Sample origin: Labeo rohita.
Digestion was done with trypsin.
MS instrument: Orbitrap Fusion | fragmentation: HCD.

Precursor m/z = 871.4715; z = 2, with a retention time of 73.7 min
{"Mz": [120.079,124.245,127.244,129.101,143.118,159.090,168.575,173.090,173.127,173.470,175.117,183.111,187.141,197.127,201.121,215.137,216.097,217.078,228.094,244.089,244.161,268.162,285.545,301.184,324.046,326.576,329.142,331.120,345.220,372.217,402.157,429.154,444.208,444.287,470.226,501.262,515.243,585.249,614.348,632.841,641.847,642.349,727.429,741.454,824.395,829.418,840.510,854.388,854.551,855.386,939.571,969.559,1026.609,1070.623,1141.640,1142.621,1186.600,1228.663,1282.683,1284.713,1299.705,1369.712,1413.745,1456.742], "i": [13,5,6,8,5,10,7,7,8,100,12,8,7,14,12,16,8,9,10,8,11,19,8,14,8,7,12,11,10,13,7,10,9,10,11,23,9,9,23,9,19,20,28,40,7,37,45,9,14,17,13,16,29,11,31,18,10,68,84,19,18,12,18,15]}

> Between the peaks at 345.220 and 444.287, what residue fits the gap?
The peaks are 99.067 apart, matching valine (V) with residue mass 99.068.

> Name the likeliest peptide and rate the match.
ITASSPDTDLPTVVGLR, very high

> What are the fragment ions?
175.117 → y1
187.141 → a2
197.127 → b2-H2O
215.137 → b2
268.162 → b3-H2O
345.220 → y3
429.154 → PDTD internal
444.287 → y4
632.841 → y12-H2O(2+)
641.847 → y12(2+)
642.349 → y12(2+) isotope
741.454 → y7
969.559 → y9
1282.683 → y12
1369.712 → y13
1456.742 → y14
Probable co-eluting peptide: LSENASDSVLLLEAGPK [z=2] - b2 201.121, y2 244.161, y3 301.184, y4 372.217, y5 501.262, b5 515.243, y6 614.348, y7 727.429, y8 840.510, y9 939.571, y10 1026.609, y11 1141.640, y12 1228.663, y13 1299.705, y14 1413.745